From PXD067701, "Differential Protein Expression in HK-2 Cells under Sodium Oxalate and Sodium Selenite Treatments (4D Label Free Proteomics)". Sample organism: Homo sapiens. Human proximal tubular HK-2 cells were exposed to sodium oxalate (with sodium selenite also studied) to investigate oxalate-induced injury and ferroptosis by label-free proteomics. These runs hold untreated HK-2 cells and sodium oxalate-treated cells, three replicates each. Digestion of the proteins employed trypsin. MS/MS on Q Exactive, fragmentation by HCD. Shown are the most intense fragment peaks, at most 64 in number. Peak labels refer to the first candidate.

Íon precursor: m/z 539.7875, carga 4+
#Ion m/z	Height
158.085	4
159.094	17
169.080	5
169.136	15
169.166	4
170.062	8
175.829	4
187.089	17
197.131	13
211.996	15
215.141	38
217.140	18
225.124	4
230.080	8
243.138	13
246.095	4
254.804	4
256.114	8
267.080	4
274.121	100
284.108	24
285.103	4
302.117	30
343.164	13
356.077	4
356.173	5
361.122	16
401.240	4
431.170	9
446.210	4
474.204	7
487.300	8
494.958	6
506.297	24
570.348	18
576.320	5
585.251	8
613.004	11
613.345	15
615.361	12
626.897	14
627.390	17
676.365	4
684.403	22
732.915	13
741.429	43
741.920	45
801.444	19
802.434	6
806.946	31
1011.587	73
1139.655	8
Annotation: y4 487.300, y5 615.361, y6 801.444, y8 1011.587, y8(2+) 506.297, y9(2+) 570.348, y10(2+) 626.897, y11(2+) 684.403, y12(2+) 741.429, y13(2+) 806.946, b2 302.117, b3 431.170, y12-17(2+) 732.915, b2-18 284.108, a2 274.121, int EL-28 215.141, int ND 230.080, int EL 243.138, int MN 246.095, int NDI 343.164, int MND 361.122, imm. W 159.094
Shortlist:
1. DWELMNDIKPIWQRPSK 99%
Calculated monoisotopic mass: 2155.0884 Da
Matched intensity: 66%
Bond coverage: 11 of 16
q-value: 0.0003
Protein match: Endoplasmin (HSP90B1, P14625)
Specificity: one end was not made by the enzyme